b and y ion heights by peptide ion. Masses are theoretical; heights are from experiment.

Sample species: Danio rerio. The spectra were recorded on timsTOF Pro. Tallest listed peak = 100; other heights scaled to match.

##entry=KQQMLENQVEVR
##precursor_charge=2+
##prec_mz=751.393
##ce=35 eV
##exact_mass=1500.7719
257.161 [31%] [b2]
274.187 [61%] [y2]
385.219 [35%] [b3]
403.230 [86%] [y3]
502.298 [29%] [y4]
516.260 [25%] [b4]
629.344 [31%] [b5]
630.357 [100%] [y5]
744.400 [88%] [y6]
758.387 [47%] [b6]
872.429 [53%] [b7]
873.442 [75%] [y7]
986.527 [51%] [y8]
1099.556 [31%] [b9]
1117.567 [12%] [y9]
1228.599 [30%] [b10]
1245.626 [71%] [y10]
END

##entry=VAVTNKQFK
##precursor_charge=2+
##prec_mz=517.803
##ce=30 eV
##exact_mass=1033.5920
270.181 [7%] [b3]
294.181 [16%] [y2]
371.229 [2%] [b4]
422.240 [29%] [y3]
485.272 [3%] [b5]
550.335 [35%] [y4]
613.367 [3%] [b6]
664.378 [60%] [y5]
741.425 [17%] [b7]
765.425 [100%] [y6]
864.494 [38%] [y7]
888.494 [6%] [b8]
935.531 [37%] [y8]
END

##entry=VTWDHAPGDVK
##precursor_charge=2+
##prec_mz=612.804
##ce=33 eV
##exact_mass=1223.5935
246.181 [32%] [y2]
418.230 [24%] [y4]
502.230 [35%] [b4]
515.282 [100%] [y5]
586.320 [46%] [y6]
639.289 [54%] [b5]
710.326 [63%] [b6]
723.378 [22%] [y7]
838.405 [39%] [y8]
979.427 [63%] [b9]
1024.485 [27%] [y9]
1078.495 [23%] [b10]
END

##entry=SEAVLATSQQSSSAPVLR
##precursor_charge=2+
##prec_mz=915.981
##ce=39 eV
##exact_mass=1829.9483
217.082 [32%] [b2]
288.119 [61%] [b3]
288.203 [68%] [y2]
387.187 [70%] [b4]
484.324 [100%] [y4]
500.271 [30%] [b5]
555.361 [32%] [y5]
571.309 [35%] [b6]
642.393 [16%] [y6]
672.356 [19%] [b7]
729.425 [21%] [y7]
759.388 [27%] [b8]
816.457 [8%] [y8]
887.447 [8%] [b9]
944.516 [22%] [y9]
1015.505 [10%] [b10]
1072.575 [30%] [y10]
1102.537 [23%] [b11]
1159.607 [8%] [y11]
1189.570 [39%] [b12]
1260.654 [16%] [y12]
1331.691 [24%] [y13]
END

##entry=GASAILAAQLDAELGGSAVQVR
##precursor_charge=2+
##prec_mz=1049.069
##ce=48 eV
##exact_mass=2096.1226
287.135 [52%] [b4]
400.219 [100%] [b5]
402.246 [44%] [y3]
501.314 [49%] [y4]
513.303 [42%] [b6]
572.352 [53%] [y5]
584.340 [98%] [b7]
655.377 [71%] [b8]
659.383 [37%] [y6]
716.405 [11%] [y7]
773.426 [26%] [y8]
783.436 [38%] [b9]
886.510 [39%] [y9]
896.520 [12%] [b10]
1011.547 [11%] [b11]
1015.553 [10%] [y10]
1082.584 [21%] [b12]
1086.590 [26%] [y11]
1201.617 [48%] [y12]
1211.627 [41%] [b13]
1314.701 [11%] [y13]
1442.760 [12%] [y14]
END

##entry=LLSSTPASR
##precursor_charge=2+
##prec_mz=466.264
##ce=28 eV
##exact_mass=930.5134
227.175 [13%] [b2]
333.188 [68%] [y3]
430.241 [30%] [y4]
502.287 [62%] [b5]
531.289 [71%] [y5]
599.340 [16%] [b6]
618.321 [36%] [y6]
705.353 [100%] [y7]
818.437 [20%] [y8]
END